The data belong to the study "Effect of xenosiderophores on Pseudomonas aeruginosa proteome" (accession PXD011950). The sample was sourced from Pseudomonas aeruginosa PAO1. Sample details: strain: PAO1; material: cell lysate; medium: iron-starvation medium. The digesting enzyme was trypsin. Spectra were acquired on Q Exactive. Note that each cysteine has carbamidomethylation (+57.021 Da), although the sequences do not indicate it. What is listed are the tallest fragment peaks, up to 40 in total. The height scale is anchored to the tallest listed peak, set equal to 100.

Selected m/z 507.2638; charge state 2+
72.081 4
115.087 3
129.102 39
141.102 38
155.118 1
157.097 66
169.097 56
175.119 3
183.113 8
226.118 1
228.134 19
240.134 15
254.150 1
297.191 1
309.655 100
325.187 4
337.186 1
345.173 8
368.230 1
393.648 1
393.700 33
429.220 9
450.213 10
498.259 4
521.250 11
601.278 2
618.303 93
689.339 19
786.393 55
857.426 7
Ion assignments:
- y1 +R, 175.119
- y4 +GMS, 450.213
- y5 +A, 521.250
- y6 +P, 618.303
- y6++, 309.655
- y7 +A, 689.339
- y7++, 345.173
- y8 +P, 786.393
- y8++, 393.700
- y9 +A, 857.426
- y9++, 429.220
- b2 +GV, 157.097
- b3 +A, 228.134
- b4 +P, 325.187
- y6-NH3, 601.278
- a2, 129.102
- a4, 297.191
- p-H2O++, 498.259
- internal-AP-CO, 141.102
- internal-AP, 169.097
- internal-PAG, 226.118
- internal-APA, 240.134
- internal-APAP, 337.186
- imm(V), 72.081
ID: GVAPAPAGMSR 0.99
PTMs: none | Elemental formula: C42H72N14O13S | Calculated monoisotopic mass: 1012.5124 Da | Precursor mass error: +0.6 ppm | Matched intensity: 97% | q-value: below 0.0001 | Protein: Pyochelin synthetase PchF (pchF, Q9HWG4) | Measured neutral mass: 1012.513 Da | Order not shown by the fragments: G1-V2, G8-S10